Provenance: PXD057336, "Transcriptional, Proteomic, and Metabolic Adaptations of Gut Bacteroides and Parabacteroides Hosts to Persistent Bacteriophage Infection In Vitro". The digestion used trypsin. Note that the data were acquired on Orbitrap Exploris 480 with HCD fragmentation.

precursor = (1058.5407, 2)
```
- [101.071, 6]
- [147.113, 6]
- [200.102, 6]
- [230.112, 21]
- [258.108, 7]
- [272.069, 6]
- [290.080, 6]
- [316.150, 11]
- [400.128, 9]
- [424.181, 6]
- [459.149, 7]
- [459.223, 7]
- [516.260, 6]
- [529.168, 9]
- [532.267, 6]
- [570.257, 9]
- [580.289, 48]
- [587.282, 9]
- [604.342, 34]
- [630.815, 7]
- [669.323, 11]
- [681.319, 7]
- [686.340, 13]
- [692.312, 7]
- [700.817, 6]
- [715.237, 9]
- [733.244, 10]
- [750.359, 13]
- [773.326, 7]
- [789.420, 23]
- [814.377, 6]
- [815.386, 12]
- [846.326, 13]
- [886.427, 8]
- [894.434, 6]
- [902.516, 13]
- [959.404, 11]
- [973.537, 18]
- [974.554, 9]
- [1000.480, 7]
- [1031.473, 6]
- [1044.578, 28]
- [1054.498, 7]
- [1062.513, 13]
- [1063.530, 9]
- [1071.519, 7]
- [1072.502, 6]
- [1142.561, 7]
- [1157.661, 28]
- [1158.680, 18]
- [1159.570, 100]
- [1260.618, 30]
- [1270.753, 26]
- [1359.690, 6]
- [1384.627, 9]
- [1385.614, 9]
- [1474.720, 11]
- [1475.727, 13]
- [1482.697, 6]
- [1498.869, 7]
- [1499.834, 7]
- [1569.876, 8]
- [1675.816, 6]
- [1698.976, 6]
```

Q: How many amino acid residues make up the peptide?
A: It has 19 residues.

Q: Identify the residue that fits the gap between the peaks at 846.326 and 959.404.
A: The difference is 113.078, which corresponds to leucine or isoleucine (L/I), residue mass 113.084.

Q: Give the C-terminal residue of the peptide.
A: Lysine, i.e. K.

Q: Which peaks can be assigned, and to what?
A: y1 +K (147.113) | y5 (604.342) | y7 +GQ (789.420) | y8 +L (902.516) | y9 +A (973.537) | y10 +A (1044.578) | y11 +I (1157.661) | y12 +I (1270.753) | y14 +DI (1498.869) | y15 +A (1569.876) | y16 +E (1698.976) | b2 +EC(+57.02) (290.080) | b6 (733.244) | b7 +I (846.326) | b8 +I (959.404) | b9 +I (1072.502) | b2-H2O (272.069) | b3-H2O (400.128) | b4-H2O (529.168) | b6-H2O (715.237) | b9-H2O (1054.498) | imm(Q) (101.071)

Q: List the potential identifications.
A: EC(+57.02)QEADIIIAALGQPNFVK
Reliability: 0.99
Another precursor seems to contribute: QATSAQVEANASQNVSIDVTPPANVEAGNYK (3+, m/z 1058.51): b2 (200.102) | y6 (681.319) | b7 (686.340) | b8 (815.386) | b9 (886.427) | y8 (894.434) | y10 (1062.513) | y11 (1159.570) | y12 (1260.618) | y13 (1359.690) | y14 (1474.720)